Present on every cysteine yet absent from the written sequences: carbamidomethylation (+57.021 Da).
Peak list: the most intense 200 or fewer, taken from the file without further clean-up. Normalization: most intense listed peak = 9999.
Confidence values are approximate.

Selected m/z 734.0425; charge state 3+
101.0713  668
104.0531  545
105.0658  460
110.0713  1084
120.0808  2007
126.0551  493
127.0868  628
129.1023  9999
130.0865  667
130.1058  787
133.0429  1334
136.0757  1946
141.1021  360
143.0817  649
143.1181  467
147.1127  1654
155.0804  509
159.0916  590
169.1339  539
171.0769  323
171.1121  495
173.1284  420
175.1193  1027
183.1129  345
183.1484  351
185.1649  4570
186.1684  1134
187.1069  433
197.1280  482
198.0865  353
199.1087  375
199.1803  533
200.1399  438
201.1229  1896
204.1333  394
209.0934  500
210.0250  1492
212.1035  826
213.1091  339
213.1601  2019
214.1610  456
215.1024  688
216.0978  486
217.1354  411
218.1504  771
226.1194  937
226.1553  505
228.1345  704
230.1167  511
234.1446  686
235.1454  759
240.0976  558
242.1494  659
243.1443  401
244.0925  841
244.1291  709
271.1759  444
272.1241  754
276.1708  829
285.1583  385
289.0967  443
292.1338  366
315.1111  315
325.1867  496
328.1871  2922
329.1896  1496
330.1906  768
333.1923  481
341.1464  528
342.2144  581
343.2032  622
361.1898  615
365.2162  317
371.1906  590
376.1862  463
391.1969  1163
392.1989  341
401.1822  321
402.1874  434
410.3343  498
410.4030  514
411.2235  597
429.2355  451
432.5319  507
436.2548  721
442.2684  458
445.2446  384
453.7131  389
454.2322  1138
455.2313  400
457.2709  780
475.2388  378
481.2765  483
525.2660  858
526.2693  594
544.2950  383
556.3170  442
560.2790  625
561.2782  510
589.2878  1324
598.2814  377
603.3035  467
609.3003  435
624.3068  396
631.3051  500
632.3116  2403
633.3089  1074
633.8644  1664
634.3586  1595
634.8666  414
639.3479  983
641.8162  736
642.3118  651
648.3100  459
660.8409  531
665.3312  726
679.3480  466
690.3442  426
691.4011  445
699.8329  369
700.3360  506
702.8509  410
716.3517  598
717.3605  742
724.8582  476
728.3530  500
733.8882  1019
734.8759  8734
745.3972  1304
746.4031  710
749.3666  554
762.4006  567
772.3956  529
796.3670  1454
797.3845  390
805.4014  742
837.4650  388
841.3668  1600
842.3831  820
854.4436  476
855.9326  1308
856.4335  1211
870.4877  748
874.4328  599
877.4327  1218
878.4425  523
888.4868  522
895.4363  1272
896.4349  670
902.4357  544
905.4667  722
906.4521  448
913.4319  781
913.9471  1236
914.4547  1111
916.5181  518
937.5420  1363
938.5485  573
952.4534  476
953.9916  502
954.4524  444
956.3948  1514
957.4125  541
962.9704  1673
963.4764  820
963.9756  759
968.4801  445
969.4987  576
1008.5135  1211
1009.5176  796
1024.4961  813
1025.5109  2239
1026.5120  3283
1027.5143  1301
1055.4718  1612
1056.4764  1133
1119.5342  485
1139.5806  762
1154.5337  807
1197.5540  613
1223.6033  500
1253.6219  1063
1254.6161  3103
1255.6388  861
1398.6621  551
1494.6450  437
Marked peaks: 175.1193 is y1; 475.2388 is y3; 589.2878 is y4; 841.3668 is y6; 956.3948 is y7; 1055.4718 is y8; 1154.5337 is y9; 641.8162 is y10(2+); 805.4014 is y13(2+); 855.9326 is y14(2+); 905.4667 is y15(2+); 962.9704 is y16(2+); 276.1708 is b2; 391.1969 is b3; 954.4524 is y16-NH3(2+); 854.4436 is b15-H2O(2+); 110.0713 is immonium H; 120.0808 is immonium F; 159.0916 is immonium W; 392.1989 is b3 iso1; 642.3118 is y10(2+) iso1; 856.4335 is y14(2+) iso1; 963.4764 is y16(2+) iso1; 963.9756 is y16(2+) iso2; 1056.4764 is y8 iso1
Best candidate: FKDVTLVDKVVDHDNNWR
Assignment confidence: firm, 99%
Mods: none | Chemical formula: C98H150N28O30 | Intensity explained: 15% | Cleavages seen: 12 of 17 | From protein: serine--tRNA ligase (DPMN_004336, A0A9D4MSH3) | Protein positions: 27-44 | Order taken from the database: F1-K2, L6-D8, H13-D14, N16-W17

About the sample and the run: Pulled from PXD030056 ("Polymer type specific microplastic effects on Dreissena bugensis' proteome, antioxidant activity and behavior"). The specimen is from Dreissena rostriformis bugensis. Quagga mussels (Dreissena bugensis) were exposed for nine days to microplastic particles of polyamide, polyethylene terephthalate, polystyrene or polylactic acid, or to ground mussel shell as a natural particle control. Behaviour, antioxidant enzyme activity and the digestive gland proteome were compared between exposure groups. Sample conditions: material: digestive gland. The digestion used trypsin. Instrument: Q Exactive HF-X.